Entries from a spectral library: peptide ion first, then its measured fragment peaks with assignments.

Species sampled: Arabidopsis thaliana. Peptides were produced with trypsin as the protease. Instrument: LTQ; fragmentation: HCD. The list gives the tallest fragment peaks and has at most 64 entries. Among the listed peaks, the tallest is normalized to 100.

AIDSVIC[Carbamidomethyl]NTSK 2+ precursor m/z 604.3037
101.071 7
110.072 15
120.081 32
129.102 22 y1-H2O
130.086 13 y1-NH3
133.043 12 imm C(cam)
136.076 20
141.066 7
145.097 7
147.113 30 y1
157.133 100 a2
159.076 16
167.093 9
171.112 10
173.092 7
173.129 10
175.119 16
177.102 16
178.061 9
185.128 36 b2
187.071 26
195.088 41
199.107 10
201.123 6
217.137 8
244.092 34
244.129 10
244.165 9
246.181 9
248.160 7
249.160 8
260.197 7
284.124 9
300.155 11 b3
304.161 21
306.149 7
345.156 9
358.151 27
363.166 23
369.175 10 b4-H2O
407.234 6
408.699 9
413.177 8
449.233 8 y4
471.236 9
483.206 12
536.274 9
609.265 22 y5
617.288 17
656.312 10
657.302 9
665.317 13
722.349 35 y6
740.339 9
761.348 9
815.389 38
816.392 58
821.418 7 y7
825.347 13
908.449 14 y8
919.418 8
965.405 7
983.412 8
1023.478 32 y9
Probability: 99%

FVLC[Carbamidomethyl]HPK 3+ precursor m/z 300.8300
103.054 4
110.071 16 imm H
120.081 100 imm F
129.102 30 y1-H2O
130.086 13 y1-NH3
132.102 4
136.076 6
141.102 8
143.118 5
147.113 26 y1
156.076 9
157.133 31
158.092 3
159.091 5
169.097 4
169.133 7
175.119 23
183.149 5
185.128 22
185.165 49
186.123 7
187.087 4
187.107 3
199.180 8
201.123 4
204.134 40
213.159 13
217.136 4
219.149 14 a2
226.154 4 y2-H2O
227.102 5
228.134 3
233.165 4
243.651 6
244.165 17 y2
260.196 10
274.188 7
281.071 3
282.049 4
283.047 4
288.203 5
298.096 17
303.202 19
318.176 4
327.674 4 y5^2
341.219 6
370.243 4
374.239 3
375.233 4
381.218 4
386.258 4
387.270 46
389.246 4
411.180 6 internal-LC[Carbamidomethyl]H
416.286 21
474.281 3
486.293 8
487.324 28
488.333 9
500.355 20
502.293 8
531.302 5
541.254 17 y4
654.339 7 y5
Probability: 98%